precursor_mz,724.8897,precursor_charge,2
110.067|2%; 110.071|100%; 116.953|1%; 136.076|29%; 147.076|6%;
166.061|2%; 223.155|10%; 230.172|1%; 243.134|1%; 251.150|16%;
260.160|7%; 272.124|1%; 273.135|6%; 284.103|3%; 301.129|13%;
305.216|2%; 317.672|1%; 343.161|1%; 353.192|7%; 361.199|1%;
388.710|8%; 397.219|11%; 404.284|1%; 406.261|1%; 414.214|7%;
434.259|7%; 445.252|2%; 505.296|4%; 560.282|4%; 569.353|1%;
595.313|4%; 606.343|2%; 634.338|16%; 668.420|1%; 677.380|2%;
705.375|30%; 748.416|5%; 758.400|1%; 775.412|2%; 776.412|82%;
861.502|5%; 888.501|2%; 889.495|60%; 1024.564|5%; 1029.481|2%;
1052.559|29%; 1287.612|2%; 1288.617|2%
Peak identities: {"y_1": 147.08, "y_2": 260.16, "y_3": 397.22, "y_4": 560.28, "b_1": 434.26, "b_2": 505.30, "b_3": 634.34, "b_4": 705.38, "b_5": 776.41, "b_6": 889.50, "b_7": 1052.56, "b_8(2+)": 595.31, "y_2-NH3": 243.13, "b_5-H2O": 758.40, "a_1": 406.26, "a_3": 606.34, "a_4": 677.38, "a_5": 748.42, "a_6": 861.50, "a_7": 1024.56, "internal HL-CO": 223.16, "internal HL": 251.15, "internal AEA": 272.12, "internal YH-CO": 273.14, "internal YH": 301.13, "internal AEAA": 343.16, "internal IYH": 414.21, "imm(H)": 110.07, "imm(Y)": 136.08, "whole tag": 305.22}
Proposed peptide: (+304.21)-EAEAAIYHLQ [99%]
Molecular formula: C59[13C]7H102N14[15N]2O20; Theoretical neutral mass: 1447.7632 Da; Mass error: +1.1 ppm; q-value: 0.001; Neutral mass: 1447.765 Da; Cleavage: one end was not made by the enzyme; Order not shown by the fragments: none

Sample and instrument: This one is from Homo sapiens. Sample conditions: material: cells. Protease used: trypsin. Fragmentation was carried out by HCD.